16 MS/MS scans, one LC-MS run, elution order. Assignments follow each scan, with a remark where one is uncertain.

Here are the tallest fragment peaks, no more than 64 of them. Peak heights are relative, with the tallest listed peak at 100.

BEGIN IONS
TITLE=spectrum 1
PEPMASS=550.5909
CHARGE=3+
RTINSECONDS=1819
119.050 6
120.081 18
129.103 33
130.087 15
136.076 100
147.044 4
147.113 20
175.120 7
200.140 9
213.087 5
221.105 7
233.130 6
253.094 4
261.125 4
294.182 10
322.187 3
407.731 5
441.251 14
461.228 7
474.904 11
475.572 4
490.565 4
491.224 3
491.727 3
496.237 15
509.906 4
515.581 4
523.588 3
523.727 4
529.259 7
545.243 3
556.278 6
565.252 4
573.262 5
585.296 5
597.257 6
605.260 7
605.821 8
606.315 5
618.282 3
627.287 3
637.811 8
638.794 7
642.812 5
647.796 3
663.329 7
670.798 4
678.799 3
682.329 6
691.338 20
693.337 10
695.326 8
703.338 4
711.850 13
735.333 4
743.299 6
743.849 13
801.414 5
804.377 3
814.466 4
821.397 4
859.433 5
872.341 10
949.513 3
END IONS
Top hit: YPDHMK[+57.0215]QHDFFK
Est. probability: 0.40
Alternative assignments: YPDH[+57.0215]MKQHDFFK - 0.30
The doubt is over which residue is modified.
Measured neutral mass: 1648.751 Da
Peak assignments under the best match: 120.081 = Imm-F, 129.103 = y1-H2O, 130.087 = y1-NH3, 136.076 = Imm-Y, 147.113 = y1, 213.087 = PD internal, 233.130 = a2, 253.094 = DH internal, 261.125 = b2, 294.182 = y2, 441.251 = y3, 496.237 = y11 3+, 556.278 = y4, 605.260 = b9 2+, 637.811 = y9 2+, 678.799 = b10 2+, 693.337 = y5, 695.326 = y10 2+, 735.333 = y11-NH3 2+, 743.849 = y11 2+, 804.377 = y6-NH3, 821.397 = y6

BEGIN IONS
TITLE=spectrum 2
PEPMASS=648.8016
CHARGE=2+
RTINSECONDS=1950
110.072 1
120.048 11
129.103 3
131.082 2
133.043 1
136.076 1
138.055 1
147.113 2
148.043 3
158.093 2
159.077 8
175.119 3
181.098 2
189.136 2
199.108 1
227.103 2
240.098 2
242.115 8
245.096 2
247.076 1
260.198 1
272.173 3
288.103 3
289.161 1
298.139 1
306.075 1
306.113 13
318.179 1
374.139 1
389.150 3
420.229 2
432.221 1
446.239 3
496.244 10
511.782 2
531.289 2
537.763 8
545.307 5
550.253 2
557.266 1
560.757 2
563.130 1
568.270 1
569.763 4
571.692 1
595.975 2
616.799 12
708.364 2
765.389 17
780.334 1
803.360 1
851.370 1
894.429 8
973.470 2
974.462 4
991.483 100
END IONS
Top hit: SAM[+15.9949]PEGYVQE[+14.0157]R
Est. probability: 0.85
Mass error: +5.4 ppm; Protein match: Green fluorescent protein (GFP, P42212); Protein's organism: Aequorea victoria; Measured neutral mass: 1295.589 Da; Residues the ladder does not order: S1-A2
Peak assignments: 131.082 = a2, 136.076 = Imm-Y, 158.093 = y1-NH3, 159.077 = b2, 175.119 = y1, 199.108 = PE-CO internal, 227.103 = PE internal, 242.115 = b3-CH4SO, 245.096 = M[+15.9949]P internal, 288.103 = b3-H2O, 306.113 = b3, 318.179 = y2, 374.139 = M[+15.9949]PE internal, 446.239 = y3, 496.244 = y8 2+, 537.763 = y9-CH4SO 2+, 545.307 = y4, 560.757 = y9-H2O 2+, 569.763 = y9 2+, 616.799 = p-CH4SO 2+, 708.364 = y5, 765.389 = y6, 851.370 = b8, 894.429 = y7, 973.470 = y8-H2O, 974.462 = y8-NH3, 991.483 = y8

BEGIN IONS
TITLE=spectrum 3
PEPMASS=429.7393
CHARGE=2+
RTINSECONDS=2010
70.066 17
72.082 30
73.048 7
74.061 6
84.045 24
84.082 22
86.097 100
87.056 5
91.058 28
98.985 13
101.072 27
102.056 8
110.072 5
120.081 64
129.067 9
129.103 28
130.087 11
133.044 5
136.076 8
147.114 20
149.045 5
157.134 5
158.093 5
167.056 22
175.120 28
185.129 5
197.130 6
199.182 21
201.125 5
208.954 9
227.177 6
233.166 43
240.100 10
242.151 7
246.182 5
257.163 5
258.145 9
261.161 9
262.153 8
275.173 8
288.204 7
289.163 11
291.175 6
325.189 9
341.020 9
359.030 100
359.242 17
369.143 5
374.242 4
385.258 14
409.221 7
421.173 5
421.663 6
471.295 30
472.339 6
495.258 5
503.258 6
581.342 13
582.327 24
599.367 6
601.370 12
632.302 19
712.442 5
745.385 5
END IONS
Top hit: unidentified
Measured neutral mass: 857.464 Da

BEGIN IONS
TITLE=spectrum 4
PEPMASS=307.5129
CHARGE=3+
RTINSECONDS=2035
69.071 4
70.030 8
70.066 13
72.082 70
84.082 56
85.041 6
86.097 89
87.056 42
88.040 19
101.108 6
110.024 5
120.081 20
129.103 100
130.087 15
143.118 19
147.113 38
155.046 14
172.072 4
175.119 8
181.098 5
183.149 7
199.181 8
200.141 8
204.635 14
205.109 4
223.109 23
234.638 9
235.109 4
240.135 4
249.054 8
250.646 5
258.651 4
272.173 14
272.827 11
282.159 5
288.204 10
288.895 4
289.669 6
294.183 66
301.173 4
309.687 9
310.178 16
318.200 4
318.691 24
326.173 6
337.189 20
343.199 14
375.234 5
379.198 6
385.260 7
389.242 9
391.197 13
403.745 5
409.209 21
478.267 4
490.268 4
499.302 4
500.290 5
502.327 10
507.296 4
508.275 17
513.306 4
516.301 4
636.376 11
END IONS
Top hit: NGIKVN[+0.9840]FK
Est. probability: 0.99
Mass error: +4.5 ppm; Protein match: Green fluorescent protein (GFP, P42212); Protein's organism: Aequorea victoria; Measured neutral mass: 919.517 Da; Residues the ladder does not order: none
Peak assignments: 72.082 = Imm-V, 84.082 = Imm-K-NH3, 86.097 = Imm-L/I, 87.056 = a1, 101.108 = Imm-K, 120.081 = Imm-F, 129.103 = y1-H2O, 130.087 = y1-NH3, 147.113 = y1, 155.046 = b2-NH3, 172.072 = b2, 205.109 = y3 2+, 294.183 = y2, 310.178 = y5-NH3 2+, 318.691 = y5 2+, 343.199 = KVN[+0.9840] internal, 375.234 = y6 2+, 379.198 = b7-NH3 2+, 391.197 = y3-H2O, 403.745 = y7 2+, 409.209 = y3, 490.268 = y4-H2O, 508.275 = y4, 636.376 = y5

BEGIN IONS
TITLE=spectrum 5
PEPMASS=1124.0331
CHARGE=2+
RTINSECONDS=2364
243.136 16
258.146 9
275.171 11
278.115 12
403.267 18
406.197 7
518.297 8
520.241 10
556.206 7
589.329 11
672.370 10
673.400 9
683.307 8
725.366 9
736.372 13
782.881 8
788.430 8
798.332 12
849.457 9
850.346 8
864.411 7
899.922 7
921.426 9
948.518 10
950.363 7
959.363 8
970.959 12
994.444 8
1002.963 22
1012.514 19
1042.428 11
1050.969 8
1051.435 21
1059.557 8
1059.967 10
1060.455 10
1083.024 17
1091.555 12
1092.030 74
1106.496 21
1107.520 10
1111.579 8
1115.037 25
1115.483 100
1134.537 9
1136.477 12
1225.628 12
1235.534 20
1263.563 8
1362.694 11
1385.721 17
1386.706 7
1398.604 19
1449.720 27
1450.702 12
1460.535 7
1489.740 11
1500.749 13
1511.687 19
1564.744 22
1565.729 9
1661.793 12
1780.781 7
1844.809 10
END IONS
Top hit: LEYNYN[+0.9840]SHNVYIM[+15.9949]ADKQK
Est. probability: 0.99
Mass error: +9.0 ppm; Protein match: Green fluorescent protein (GFP, P42212); Protein's organism: Aequorea victoria; Measured neutral mass: 2246.052 Da; Residues the ladder does not order: L1-E2
Peak assignments: 243.136 = b2, 258.146 = y2-NH3, 275.171 = y2, 278.115 = YN internal, 403.267 = y3, 406.197 = b3, 518.297 = y4, 520.241 = b4, 556.206 = YNYN[+0.9840] internal, 589.329 = y5, 672.370 = y6-CH4SO, 683.307 = b5, 725.366 = y12 2+, 736.372 = y6, 782.881 = y13 2+, 798.332 = b6, 849.457 = y7, 864.411 = y14 2+, 921.426 = y15 2+, 948.518 = y8-CH4SO, 970.959 = y16-CH4SO 2+, 994.444 = y16-NH3 2+, 1002.963 = y16 2+, 1012.514 = y8, 1050.969 = b17 2+, 1092.030 = p-CH4SO 2+, 1111.579 = y9, 1115.037 = p-H2O 2+, 1136.477 = b9, 1225.628 = y10, 1235.534 = b10, 1362.694 = y11, 1385.721 = y12-CH4SO, 1398.604 = b11, 1449.720 = y12, 1500.749 = y13-CH4SO, 1511.687 = b12, 1564.744 = y13, 1780.781 = b15-CH4SO, 1844.809 = b15

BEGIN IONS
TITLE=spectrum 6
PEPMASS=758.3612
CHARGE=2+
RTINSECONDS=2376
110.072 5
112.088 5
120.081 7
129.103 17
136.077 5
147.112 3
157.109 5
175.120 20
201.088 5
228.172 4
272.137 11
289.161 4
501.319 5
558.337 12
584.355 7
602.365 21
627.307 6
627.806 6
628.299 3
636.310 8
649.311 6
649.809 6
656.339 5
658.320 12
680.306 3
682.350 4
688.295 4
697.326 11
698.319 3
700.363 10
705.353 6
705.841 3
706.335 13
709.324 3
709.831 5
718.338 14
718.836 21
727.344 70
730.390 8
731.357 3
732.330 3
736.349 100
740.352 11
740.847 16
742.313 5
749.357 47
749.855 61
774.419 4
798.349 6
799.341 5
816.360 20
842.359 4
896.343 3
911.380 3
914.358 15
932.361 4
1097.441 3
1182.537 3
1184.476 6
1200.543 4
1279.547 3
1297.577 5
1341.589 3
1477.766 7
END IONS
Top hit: AEVKFEGDTLVNR plus a calcium ion in place of two protons (+37.947 Da), site not determined
Est. probability: 0.90
Protein match: Green fluorescent protein (GFP, P42212); Protein's organism: Aequorea victoria; Measured neutral mass: 1514.708 Da
Peak assignments: 112.088 = Imm-R-NH3, 120.081 = Imm-F, 157.109 = y1-H2O, 175.120 = y1, 201.088 = b2, 272.137 = y2-NH3, 289.161 = y2, 501.319 = y4, 584.355 = y5-H2O, 602.365 = y5, 649.311 = y11-H2O 2+, 649.809 = y11-NH3 2+, 658.320 = y11 2+, 700.363 = y6-NH3, 742.313 = b6, 749.357 = p-H2O 2+, 749.855 = p-NH3 2+, 774.419 = y7, 799.341 = b7, 896.343 = b8-H2O, 914.358 = b8, 1341.589 = b12

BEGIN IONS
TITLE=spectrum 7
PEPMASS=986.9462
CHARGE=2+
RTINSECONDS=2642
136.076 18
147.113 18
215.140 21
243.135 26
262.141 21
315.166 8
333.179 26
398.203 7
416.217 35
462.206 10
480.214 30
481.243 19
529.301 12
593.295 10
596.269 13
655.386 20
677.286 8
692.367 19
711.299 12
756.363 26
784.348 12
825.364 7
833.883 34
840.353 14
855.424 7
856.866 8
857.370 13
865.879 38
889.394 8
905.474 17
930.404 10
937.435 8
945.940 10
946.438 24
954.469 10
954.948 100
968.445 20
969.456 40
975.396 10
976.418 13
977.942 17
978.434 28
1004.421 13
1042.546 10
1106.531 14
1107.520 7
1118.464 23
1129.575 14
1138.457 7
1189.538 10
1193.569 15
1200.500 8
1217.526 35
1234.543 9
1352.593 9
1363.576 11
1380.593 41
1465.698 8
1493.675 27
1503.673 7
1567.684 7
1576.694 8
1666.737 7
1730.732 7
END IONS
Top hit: LEYNYN[-17.0265]SHNVYIM[+15.9949]ADK
Est. probability: 0.35
Alternative assignments: LEYN[-17.0265]YNSHNVYIM[+15.9949]ADK - 0.35
The doubt is over which residue is modified.
Measured neutral mass: 1971.878 Da
Peak assignments under the best match: 136.076 = Imm-Y, 147.113 = y1, 215.140 = a2, 243.135 = b2, 262.141 = y2, 315.166 = y3-H2O, 333.179 = y3, 416.217 = y4-CH4SO, 462.206 = y4-H2O, 480.214 = y4, 529.301 = y5-CH4SO, 593.295 = y5, 692.367 = y6-CH4SO, 756.363 = y6, 784.348 = y13 2+, 833.883 = y14-CH4SO 2+, 855.424 = y7, 856.866 = y14-H2O 2+, 857.370 = y14-NH3 2+, 865.879 = y14 2+, 905.474 = y8-CH4SO, 930.404 = y15 2+, 954.948 = p-CH4SO 2+, 976.418 = a8, 977.942 = p-H2O 2+, 978.434 = p-NH3 2+, 1004.421 = b8, 1106.531 = y9, 1118.464 = b9, 1129.575 = y10-CH4SO, 1189.538 = a10, 1193.569 = y10, 1200.500 = b10-NH3, 1217.526 = b10, 1352.593 = a11, 1363.576 = b11-NH3, 1380.593 = b11, 1493.675 = b12, 1567.684 = y13, 1730.732 = y14

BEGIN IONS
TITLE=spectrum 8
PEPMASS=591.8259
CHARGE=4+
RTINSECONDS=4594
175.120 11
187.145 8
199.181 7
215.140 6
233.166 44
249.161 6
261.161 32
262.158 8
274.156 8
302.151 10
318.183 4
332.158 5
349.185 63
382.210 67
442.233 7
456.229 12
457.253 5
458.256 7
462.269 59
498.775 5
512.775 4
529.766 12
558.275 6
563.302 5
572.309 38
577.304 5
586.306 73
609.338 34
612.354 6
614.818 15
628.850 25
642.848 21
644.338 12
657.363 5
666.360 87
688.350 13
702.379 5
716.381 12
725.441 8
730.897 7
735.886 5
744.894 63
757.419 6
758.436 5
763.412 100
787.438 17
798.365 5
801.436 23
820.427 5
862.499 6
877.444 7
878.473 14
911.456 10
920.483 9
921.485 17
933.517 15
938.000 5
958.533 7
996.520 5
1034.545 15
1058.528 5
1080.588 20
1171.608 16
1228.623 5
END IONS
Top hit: TLPEIVASLTEGVETTLFLSSR with an M+1 precursor
Est. probability: 0.90
Measured neutral mass: 2363.274 Da (M+1 peak); Residues the ladder does not order: T1-L2, P3-A7, S8-L17
Peak assignments: 175.120 = y1, 187.145 = a2, 215.140 = b2, 332.158 = y3-NH3, 349.185 = y3, 462.269 = y4, 609.338 = y5, 820.427 = y15 2+

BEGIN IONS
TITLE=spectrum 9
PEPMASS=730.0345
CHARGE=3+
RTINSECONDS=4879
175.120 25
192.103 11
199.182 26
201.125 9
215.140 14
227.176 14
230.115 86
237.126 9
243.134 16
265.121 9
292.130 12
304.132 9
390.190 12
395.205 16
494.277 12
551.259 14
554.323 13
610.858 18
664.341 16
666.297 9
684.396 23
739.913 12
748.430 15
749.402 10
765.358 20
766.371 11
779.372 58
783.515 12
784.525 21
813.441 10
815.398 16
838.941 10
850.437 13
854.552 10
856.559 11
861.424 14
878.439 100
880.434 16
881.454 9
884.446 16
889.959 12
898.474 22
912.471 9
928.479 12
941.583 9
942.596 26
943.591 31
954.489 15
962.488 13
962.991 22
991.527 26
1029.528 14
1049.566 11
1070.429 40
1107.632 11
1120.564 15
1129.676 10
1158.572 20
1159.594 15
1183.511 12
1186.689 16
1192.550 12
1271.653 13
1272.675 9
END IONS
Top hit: AGYAFEYLIETLNDSSHKK with an M+2 precursor
Est. probability: 0.90
Protein match: Iron-responsive element-binding protein 2 (IREB2, P48200); Protein's organism: Homo sapiens; Measured neutral mass: 2187.082 Da (M+2 peak); Residues the ladder does not order: A1-Y3, F5-L8, N13-K19
Peak assignments: 292.130 = b3, 815.398 = y7, 912.471 = y15 2+, 928.479 = y8, 1029.528 = y9, 1158.572 = y10, 1271.653 = y11

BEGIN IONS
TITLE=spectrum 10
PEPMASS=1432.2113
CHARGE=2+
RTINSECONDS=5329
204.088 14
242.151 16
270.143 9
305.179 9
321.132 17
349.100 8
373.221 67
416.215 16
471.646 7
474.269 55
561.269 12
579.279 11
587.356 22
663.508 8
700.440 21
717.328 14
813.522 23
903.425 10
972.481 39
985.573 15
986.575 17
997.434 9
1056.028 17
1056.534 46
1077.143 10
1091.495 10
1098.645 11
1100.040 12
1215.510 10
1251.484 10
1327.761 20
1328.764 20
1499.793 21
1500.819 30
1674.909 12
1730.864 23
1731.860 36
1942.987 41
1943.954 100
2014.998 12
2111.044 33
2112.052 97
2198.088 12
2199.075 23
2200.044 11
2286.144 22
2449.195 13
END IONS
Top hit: SSLQYSSPAPDGC[+71.0371]GDQTLGDLLLTPTR
Est. probability: 0.75
Measured neutral mass: 2862.408 Da
Peak assignments: 242.151 = LQ internal, 270.143 = b3-H2O, 373.221 = y3, 416.215 = b4, 474.269 = y4, 561.269 = b5-H2O, 579.279 = b5, 587.356 = y5, 700.440 = y6, 813.522 = y7, 903.425 = b9-H2O, 985.573 = y9, 986.575 = y9 M+1, 1056.028 = y20 2+, 1098.645 = y10, 1327.761 = y12, 1328.764 = y12 M+1, 1730.864 = y16, 1731.860 = y16 M+1, 2111.044 = y20, 2198.088 = y21, 2199.075 = y21 M+1

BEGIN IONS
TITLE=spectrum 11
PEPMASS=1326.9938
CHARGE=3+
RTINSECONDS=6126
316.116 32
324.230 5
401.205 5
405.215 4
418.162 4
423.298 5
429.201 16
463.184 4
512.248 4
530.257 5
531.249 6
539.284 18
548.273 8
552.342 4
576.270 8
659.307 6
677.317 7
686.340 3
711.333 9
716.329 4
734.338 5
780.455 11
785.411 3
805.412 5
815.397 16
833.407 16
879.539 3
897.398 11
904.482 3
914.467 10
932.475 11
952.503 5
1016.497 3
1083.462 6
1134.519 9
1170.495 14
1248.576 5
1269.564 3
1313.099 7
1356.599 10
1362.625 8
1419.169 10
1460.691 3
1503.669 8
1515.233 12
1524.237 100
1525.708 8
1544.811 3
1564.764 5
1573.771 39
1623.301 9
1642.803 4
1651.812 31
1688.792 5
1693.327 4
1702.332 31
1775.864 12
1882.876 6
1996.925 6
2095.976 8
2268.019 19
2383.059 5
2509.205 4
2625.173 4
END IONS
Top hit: GEELFTGVVPILVELDGDVNGHK[+57.0215]FSVSGEGEGDATYGK
Est. probability: 0.65
Alternative assignments: GEELFTGVVPILVELDGDVNGH[+57.0215]KFSVSGEGEGDATYGK - 0.10
The doubt is over which residue is modified.
Measured neutral mass: 3977.960 Da
Peak assignments under the best match: 316.116 = b3, 324.230 = PIL internal, 401.205 = a4, 405.215 = FTGV internal, 423.298 = VPIL internal, 429.201 = b4, 539.284 = y5, 548.273 = a5, 552.342 = PILVE internal, 576.270 = b5, 659.307 = b6-H2O, 677.317 = b6, 711.333 = y7, 716.329 = b7-H2O, 734.338 = b7, 805.412 = a8, 815.397 = b8-H2O, 833.407 = b8, 897.398 = y9, 904.482 = a9, 914.467 = b9-H2O, 932.475 = b9, 1083.462 = y11, 1134.519 = y22 2+, 1170.495 = y12, 1248.576 = y24 2+, 1269.564 = y13, 1313.099 = y25 2+, 1356.599 = y14, 1362.625 = y26 2+, 1419.169 = y27 2+, 1503.669 = y15, 1515.233 = y29-H2O 2+, 1524.237 = y29 2+, 1564.764 = y30-H2O 2+, 1573.771 = y30 2+, 1623.301 = y31 2+, 1642.803 = y32-H2O 2+, 1651.812 = y32 2+, 1688.792 = y16, 1693.327 = y33-H2O 2+, 1702.332 = y33 2+, 1775.864 = y34 2+, 1882.876 = y18, 1996.925 = y19, 2095.976 = y20, 2268.019 = y22, 2383.059 = y23, 2625.173 = y25

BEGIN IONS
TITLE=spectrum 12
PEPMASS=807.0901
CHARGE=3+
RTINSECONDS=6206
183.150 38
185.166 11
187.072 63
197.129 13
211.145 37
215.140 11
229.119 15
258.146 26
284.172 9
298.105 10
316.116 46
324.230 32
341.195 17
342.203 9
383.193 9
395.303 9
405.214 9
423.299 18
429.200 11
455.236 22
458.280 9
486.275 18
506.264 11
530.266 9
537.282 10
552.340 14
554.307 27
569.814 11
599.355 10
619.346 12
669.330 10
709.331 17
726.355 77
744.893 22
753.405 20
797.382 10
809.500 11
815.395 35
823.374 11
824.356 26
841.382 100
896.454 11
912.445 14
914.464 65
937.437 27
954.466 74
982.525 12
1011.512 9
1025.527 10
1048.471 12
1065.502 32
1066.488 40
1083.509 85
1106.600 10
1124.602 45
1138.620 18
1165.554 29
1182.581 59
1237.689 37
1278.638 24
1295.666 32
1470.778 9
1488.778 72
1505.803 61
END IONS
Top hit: GEELFT[-18.0106]GVVPILVELDGDVNGHK
Est. probability: 0.85
Mass error: +2.2 ppm; Protein match: Green fluorescent protein (GFP, P42212); Protein's organism: Aequorea victoria; Measured neutral mass: 2418.248 Da; Residues the ladder does not order: G1-E2, F5-V8, H22-K23
Peak assignments: 183.150 = PI-CO internal, 187.072 = b2, 197.129 = VP internal, 211.145 = PI internal, 229.119 = VE internal, 284.172 = y2, 298.105 = b3-H2O, 316.116 = b3, 324.230 = PIL internal, 341.195 = y3, 342.203 = LVE internal, 423.299 = VPIL internal, 429.200 = b4, 455.236 = y4, 537.282 = y5-NH3, 552.340 = PILVE internal, 554.307 = y5, 669.330 = y6, 709.331 = y7-NH3, 726.355 = y7, 744.893 = y14-NH3 2+, 753.405 = y14 2+, 797.382 = b8-H2O, 815.395 = b8, 823.374 = y8-H2O, 824.356 = y8-NH3, 841.382 = y8, 896.454 = b9-H2O, 914.464 = b9, 937.437 = y9-NH3, 954.466 = y9, 1011.512 = b10, 1065.502 = y10-H2O, 1066.488 = y10-NH3, 1083.509 = y10, 1106.600 = b11-H2O, 1124.602 = b11, 1165.554 = y11-NH3, 1182.581 = y11, 1237.689 = b12, 1278.638 = y12-NH3, 1295.666 = y12, 1488.778 = y14-NH3, 1505.803 = y14

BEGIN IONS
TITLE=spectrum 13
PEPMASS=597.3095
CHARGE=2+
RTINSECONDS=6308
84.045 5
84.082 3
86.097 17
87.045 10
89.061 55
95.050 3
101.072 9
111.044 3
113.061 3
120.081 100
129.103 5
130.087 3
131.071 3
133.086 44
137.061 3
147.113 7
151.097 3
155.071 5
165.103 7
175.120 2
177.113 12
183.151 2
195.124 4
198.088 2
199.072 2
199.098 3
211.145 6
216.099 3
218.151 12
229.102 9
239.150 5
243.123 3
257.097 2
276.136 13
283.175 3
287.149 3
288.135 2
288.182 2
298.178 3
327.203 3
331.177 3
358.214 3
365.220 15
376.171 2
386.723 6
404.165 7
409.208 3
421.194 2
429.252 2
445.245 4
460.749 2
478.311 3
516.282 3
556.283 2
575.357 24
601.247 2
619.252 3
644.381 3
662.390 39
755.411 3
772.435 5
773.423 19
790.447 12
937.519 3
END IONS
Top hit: C[+39.9949]LFQSPLFAK
Est. probability: 0.75
Measured neutral mass: 1192.604 Da
Peak assignments: 84.045 = Imm-Q-NH3, 84.082 = Imm-K-NH3, 86.097 = Imm-L/I, 101.072 = Imm-Q, 120.081 = Imm-F, 129.103 = y1-H2O, 130.087 = y1-NH3, 147.113 = y1, 183.151 = PL-CO internal, 198.088 = QS-H2O internal, 211.145 = PL internal, 216.099 = QS internal, 218.151 = y2, 229.102 = a2, 257.097 = b2, 276.136 = FQ internal, 288.182 = y5 2+, 298.178 = SPL internal, 358.214 = PLF internal, 365.220 = y3, 376.171 = a3, 386.723 = y7-H2O 2+, 404.165 = b3, 429.252 = PLFA internal, 445.245 = SPLF internal, 460.749 = y8-NH3 2+, 575.357 = y5, 601.247 = b5-H2O, 619.252 = b5, 644.381 = y6-H2O, 662.390 = y6, 772.435 = y7-H2O, 773.423 = y7-NH3, 790.447 = y7, 937.519 = y8

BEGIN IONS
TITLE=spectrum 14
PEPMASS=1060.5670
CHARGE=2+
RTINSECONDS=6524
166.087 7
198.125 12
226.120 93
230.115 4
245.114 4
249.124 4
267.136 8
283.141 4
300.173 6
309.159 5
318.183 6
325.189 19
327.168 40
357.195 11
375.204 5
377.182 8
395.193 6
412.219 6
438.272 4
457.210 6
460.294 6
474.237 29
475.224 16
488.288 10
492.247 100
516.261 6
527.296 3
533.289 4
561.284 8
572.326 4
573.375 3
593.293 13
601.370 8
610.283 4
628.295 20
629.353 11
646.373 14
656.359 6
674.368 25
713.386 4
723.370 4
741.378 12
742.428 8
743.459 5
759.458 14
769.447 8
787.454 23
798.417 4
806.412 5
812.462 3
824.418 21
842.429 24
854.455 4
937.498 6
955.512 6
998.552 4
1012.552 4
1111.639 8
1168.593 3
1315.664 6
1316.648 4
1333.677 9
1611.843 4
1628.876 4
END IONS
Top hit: IWGLGFLPQVSTDLTPQTF
Est. probability: 0.99
Mass error: +9.6 ppm; Protein match: DnaJ homolog subfamily C member 10 (DNAJC10, Q8IXB1); Protein's organism: Homo sapiens; Measured neutral mass: 2119.119 Da; Termini: one end was not made by the enzyme; Residues the ladder does not order: I1-W2, L4-G5, P8-Q9, S11-L14
Peak assignments: 166.087 = y1, 198.125 = PQ-CO internal, 226.120 = PQ internal, 230.115 = QT internal, 249.124 = y2-H2O, 267.136 = y2, 300.173 = b2, 309.159 = TPQ-H2O internal, 318.183 = LGF internal, 325.189 = PQV internal, 327.168 = TPQ internal, 357.195 = b3, 375.204 = GLGF internal, 377.182 = y3-H2O, 395.193 = y3, 412.219 = PQVS internal, 438.272 = LPQV internal, 474.237 = y4-H2O, 475.224 = y4-NH3, 492.247 = y4, 527.296 = b5, 593.293 = y5, 628.295 = PQVSTD internal, 646.373 = a6, 656.359 = b6-H2O, 674.368 = b6, 759.458 = a7, 769.447 = b7-H2O, 787.454 = b7, 1012.552 = b9, 1111.639 = b10, 1315.664 = y12-H2O, 1316.648 = y12-NH3, 1333.677 = y12, 1611.843 = b15-NH3, 1628.876 = b15

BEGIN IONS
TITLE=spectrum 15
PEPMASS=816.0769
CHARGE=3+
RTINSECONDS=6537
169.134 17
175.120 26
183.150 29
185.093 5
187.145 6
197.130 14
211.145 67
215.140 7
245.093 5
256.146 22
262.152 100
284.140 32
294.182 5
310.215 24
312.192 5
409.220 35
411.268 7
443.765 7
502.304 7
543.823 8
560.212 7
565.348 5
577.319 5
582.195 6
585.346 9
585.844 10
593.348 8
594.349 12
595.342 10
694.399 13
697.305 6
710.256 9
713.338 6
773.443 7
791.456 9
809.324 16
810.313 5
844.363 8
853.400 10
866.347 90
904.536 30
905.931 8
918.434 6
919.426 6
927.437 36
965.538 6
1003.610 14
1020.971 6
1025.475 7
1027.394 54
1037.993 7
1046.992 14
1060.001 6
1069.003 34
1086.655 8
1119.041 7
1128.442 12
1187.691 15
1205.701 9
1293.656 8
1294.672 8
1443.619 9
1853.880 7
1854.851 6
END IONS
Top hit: LPVPWPTLVTTFSYGVQC[+47.9847]FSR
Est. probability: 0.90
Mass error: +2.0 ppm; Protein match: Green fluorescent protein (GFP, P42212); Protein's organism: Aequorea victoria; Measured neutral mass: 2445.209 Da; Residues the ladder does not order: L1-P2, P4-W5, P6-T7, F12-Y14, G15-Q17
Peak assignments: 169.134 = PV-CO internal, 175.120 = y1, 183.150 = a2, 187.145 = TL-CO internal, 197.130 = PV internal, 211.145 = b2, 215.140 = TL internal, 256.146 = PW-CO internal, 262.152 = y2, 284.140 = PW internal, 294.182 = PVP internal, 310.215 = b3, 312.192 = PTL internal, 409.220 = y3, 560.212 = y4, 577.319 = PVPWP internal, 593.348 = b5, 694.399 = PWPTLV internal, 773.443 = b7-H2O, 791.456 = b7, 844.363 = y7, 904.536 = b8, 918.434 = y16-H2O 2+, 927.437 = y16 2+, 1003.610 = b9, 1060.001 = y18-H2O 2+, 1069.003 = y18 2+, 1086.655 = b10-H2O, 1187.691 = b11-H2O, 1205.701 = b11, 1443.619 = y12, 1853.880 = y16

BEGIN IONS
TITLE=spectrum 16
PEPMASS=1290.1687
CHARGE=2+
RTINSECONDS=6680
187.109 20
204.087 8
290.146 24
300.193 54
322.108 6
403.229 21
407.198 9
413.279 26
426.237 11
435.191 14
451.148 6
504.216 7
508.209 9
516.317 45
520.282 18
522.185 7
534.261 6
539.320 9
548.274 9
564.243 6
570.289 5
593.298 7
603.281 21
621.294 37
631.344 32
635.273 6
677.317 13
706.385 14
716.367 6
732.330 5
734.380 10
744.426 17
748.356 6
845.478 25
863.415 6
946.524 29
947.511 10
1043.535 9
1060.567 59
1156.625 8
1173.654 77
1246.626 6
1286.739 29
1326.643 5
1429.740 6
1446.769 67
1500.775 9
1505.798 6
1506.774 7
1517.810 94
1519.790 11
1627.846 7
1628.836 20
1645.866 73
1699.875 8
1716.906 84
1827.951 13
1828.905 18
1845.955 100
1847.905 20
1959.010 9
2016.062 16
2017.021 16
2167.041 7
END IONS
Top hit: SVLLC[+47.9847]GIEAQAC[+57.0215]ILNTTLDLLDR
Est. probability: 0.90
Mass error: +9.5 ppm; Protein match: Isochorismatase domain-containing protein 2 (ISOC2, Q96AB3); Protein's organism: Homo sapiens; Measured neutral mass: 2578.323 Da; Residues the ladder does not order: S1-V2, D22-R23
Peak assignments: 187.109 = b2, 290.146 = y2, 300.193 = b3, 322.108 = LC[+47.9847]G internal, 403.229 = y3, 413.279 = b4, 435.191 = LLC[+47.9847]G internal, 516.317 = y4, 593.298 = a6, 603.281 = b6-H2O, 621.294 = b6, 631.344 = y5, 706.385 = a7, 716.367 = b7-H2O, 734.380 = b7, 744.426 = y6, 845.478 = y7, 863.415 = b8, 946.524 = y8, 1043.535 = y9-NH3, 1060.567 = y9, 1156.625 = y10-NH3, 1173.654 = y10, 1286.739 = y11, 1429.740 = y12-NH3, 1446.769 = y12, 1500.775 = y13-NH3, 1517.810 = y13, 1627.846 = y14-H2O, 1628.836 = y14-NH3, 1645.866 = y14, 1699.875 = y15-NH3, 1716.906 = y15, 1827.951 = y16-H2O, 1828.905 = y16-NH3, 1845.955 = y16, 2016.062 = y18, 2167.041 = y19

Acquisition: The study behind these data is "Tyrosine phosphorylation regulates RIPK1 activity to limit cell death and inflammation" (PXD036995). The sample material stems from Homo sapiens. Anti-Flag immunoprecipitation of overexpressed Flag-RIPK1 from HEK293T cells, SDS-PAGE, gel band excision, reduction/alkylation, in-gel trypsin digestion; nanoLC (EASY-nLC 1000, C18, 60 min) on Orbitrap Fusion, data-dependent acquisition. The sample: strain: HEK293T; material: cells; genotype: overexpression of Flag-tagged human RIPK1; treatment: anti-Flag pull-down of Flag-RIPK1; extract: anti-Flag immunoprecipitate, in-gel tryptic digest. Protein cleavage by trypsin. Mass spectrometer Orbitrap Fusion, fragmentation HCD.